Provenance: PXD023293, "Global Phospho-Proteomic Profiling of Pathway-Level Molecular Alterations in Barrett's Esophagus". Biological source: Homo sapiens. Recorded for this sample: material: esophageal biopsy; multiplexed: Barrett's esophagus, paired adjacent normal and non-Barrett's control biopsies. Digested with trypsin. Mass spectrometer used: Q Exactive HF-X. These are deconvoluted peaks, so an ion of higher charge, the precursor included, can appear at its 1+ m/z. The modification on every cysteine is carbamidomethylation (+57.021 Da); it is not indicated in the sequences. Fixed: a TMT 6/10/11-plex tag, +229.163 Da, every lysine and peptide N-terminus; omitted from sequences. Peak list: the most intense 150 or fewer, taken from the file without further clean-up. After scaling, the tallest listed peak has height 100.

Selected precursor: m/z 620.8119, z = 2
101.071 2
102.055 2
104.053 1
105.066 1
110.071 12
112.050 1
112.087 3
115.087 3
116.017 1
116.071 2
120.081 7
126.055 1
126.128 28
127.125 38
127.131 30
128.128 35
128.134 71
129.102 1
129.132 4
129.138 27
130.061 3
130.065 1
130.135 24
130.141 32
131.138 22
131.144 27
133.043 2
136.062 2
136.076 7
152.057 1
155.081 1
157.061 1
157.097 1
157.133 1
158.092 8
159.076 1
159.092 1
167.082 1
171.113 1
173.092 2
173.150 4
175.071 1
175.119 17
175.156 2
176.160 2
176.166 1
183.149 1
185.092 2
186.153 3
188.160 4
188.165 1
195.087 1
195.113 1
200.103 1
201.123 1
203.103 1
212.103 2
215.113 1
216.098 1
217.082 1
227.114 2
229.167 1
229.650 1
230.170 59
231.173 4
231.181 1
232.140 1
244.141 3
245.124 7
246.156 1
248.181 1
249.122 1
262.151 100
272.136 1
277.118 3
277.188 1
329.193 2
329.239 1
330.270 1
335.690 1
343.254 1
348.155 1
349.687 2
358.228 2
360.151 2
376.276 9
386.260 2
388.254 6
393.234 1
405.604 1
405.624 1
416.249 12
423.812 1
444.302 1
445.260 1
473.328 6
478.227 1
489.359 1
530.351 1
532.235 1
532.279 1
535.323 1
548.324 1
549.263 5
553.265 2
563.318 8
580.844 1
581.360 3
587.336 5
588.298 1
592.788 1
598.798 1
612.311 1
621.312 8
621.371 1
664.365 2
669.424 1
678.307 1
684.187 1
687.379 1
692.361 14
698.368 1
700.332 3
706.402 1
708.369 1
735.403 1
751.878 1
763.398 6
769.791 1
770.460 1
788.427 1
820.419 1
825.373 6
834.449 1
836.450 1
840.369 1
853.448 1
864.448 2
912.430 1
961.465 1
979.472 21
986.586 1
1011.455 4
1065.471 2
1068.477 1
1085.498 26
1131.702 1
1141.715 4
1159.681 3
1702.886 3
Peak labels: 175.119 -> y1, 262.151 -> y2, 478.227 -> y4, 549.263 -> y5, 678.307 -> y6, 825.373 -> y7, 416.249 -> b1, 563.318 -> b2, 692.361 -> b3, 763.398 -> b4, 864.448 -> b5, 979.472 -> b6, 158.092 -> y1-NH3, 244.141 -> y2-H2O, 245.124 -> y2-NH3, 360.151 -> y3-NH3, 532.235 -> y5-NH3, 961.465 -> b6-H2O, 388.254 -> a1, 535.323 -> a2, 664.365 -> a3, 735.403 -> a4, 836.450 -> a5, 155.081 -> internal AT-H2O, 173.092 -> internal AT, 217.082 -> internal TD, 249.122 -> internal FE-CO, 277.118 -> internal FE, 348.155 -> internal FEA, 102.055 -> immonium E, 112.087 -> immonium R-NH3, 120.081 -> immonium F, 159.092 -> immonium W, 230.170 -> intact tag, 126.128 -> reporter, 127.125 -> reporter, 127.131 -> reporter, 128.128 -> reporter, 128.134 -> reporter, 129.132 -> reporter, 129.138 -> reporter, 130.135 -> reporter, 130.141 -> reporter, 131.138 -> reporter, 131.144 -> reporter, 231.173 -> intact tag M+1
Rank 1: WFEATDSR
Estimated confidence: near certain, 99%
Mods: only the fixed ones
Elemental formula: C53[13C]4H82N13[15N]O17
Share of listed intensity explained: 76%
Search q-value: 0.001
Source protein: TRIO and F-actin-binding protein (TRIOBP, Q9H2D6)
Residues whose order the peaks leave open: none